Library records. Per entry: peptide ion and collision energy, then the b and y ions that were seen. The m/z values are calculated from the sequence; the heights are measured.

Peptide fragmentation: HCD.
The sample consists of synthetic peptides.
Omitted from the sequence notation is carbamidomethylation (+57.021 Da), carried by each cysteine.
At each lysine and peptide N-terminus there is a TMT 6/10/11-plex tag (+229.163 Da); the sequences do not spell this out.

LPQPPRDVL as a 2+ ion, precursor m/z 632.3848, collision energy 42
132.10 2 y1
231.17 24 y2
343.25 100 b1
348.71 2 y6 2+
440.31 8 b2
459.79 5 b6 2+
461.26 1 y8 2+
502.30 4 y4
517.30 18 b7 2+
568.37 53 b3
599.35 8 y5
696.40 44 y6
824.46 3 y7
921.52 76 y8

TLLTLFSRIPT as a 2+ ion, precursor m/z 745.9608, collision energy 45
120.07 3 y1
217.12 46 y2
331.22 81 b1
444.30 68 b2
486.30 9 y4
557.39 74 b3
573.34 5 y5
581.36 20 b8 2+
658.43 100 b4
720.40 9 y6
771.52 55 b5
833.49 6 y7
918.59 19 b6
934.54 6 y8
1005.62 15 b7
1047.62 6 y9
1160.70 5 y10
1274.80 6 b9

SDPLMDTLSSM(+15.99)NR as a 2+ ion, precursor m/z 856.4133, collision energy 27
175.12 6 y1
317.20 9 b1
432.23 100 b2
642.37 6 b4
773.41 3 b5
888.43 23 b6
1102.57 6 b8
1280.60 34 y11

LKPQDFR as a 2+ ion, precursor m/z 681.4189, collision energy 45
175.12 33 y1
322.19 100 y2
343.25 19 b1
437.21 2 y3
463.32 2 b4 2+
520.83 6 b5 2+
662.33 10 y5
700.51 10 b2
925.62 2 b4
1019.58 2 y6
1040.65 5 b5

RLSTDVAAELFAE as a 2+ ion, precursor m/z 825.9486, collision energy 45
148.06 22 y1
219.10 15 y2
386.27 11 b1
451.27 52 b6 2+
486.79 100 b7 2+
522.31 56 b8 2+
586.83 39 b9 2+
643.37 2 b10 2+
687.44 4 b4
802.46 61 b5
901.53 13 b6
972.57 17 b7
1043.60 13 b8
1172.65 22 b9

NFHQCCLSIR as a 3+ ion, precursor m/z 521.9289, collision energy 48
175.12 34 y1
288.20 4 y2
314.67 5 b3 2+
344.21 100 b1
375.24 13 y3
378.70 9 b4 2+
458.72 4 b5 2+
488.32 8 y4
491.28 55 b2
628.34 14 b3
648.35 9 y5
756.40 2 b4
808.38 9 y6
936.44 4 y7

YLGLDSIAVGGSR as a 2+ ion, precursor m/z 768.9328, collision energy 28
175.12 19 y1
262.15 2 y2
319.17 3 y3
376.19 17 y4
393.23 77 b1
475.26 6 y5
506.32 48 b2
546.30 9 y6
563.34 12 b3
659.38 4 y7
676.42 14 b4
746.42 100 y8
791.45 80 b5
861.44 12 y9
878.48 9 b6
974.53 5 y10
991.57 8 b7
1031.55 28 y11
1062.60 12 b8
1144.63 26 y12
1161.67 8 b9
1218.69 3 b10
1275.71 1 b11
1362.75 3 b12

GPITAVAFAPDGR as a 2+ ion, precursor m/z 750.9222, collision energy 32
175.12 7 y1
232.14 100 y2
287.19 17 b1
347.17 3 y3
384.24 2 b2
444.22 9 y4
497.33 9 b3
515.26 5 y5
598.38 11 b4
662.33 4 y6
669.41 18 b5
733.36 8 y7
768.48 19 b6
832.43 6 y8
839.52 22 b7
903.47 7 y9
986.59 16 b8
1004.52 8 y10
1057.62 18 b9
1117.60 1 y11
1214.65 10 y12
1269.70 18 b11
1326.73 2 b12

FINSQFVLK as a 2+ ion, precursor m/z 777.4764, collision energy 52
376.28 27 y1
377.24 100 b1
489.36 13 y2
490.32 22 b2
588.43 3 y3
604.37 20 b3
691.40 11 b4
735.50 1 y4
819.46 8 b5
966.52 2 b6

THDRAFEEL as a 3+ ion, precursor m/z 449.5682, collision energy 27
132.10 22 y1
234.64 2 b2 2+
370.21 3 b4 2+
405.72 3 b5 2+
479.26 12 b6 2+
543.78 70 b7 2+
583.30 3 b3
608.29 100 y5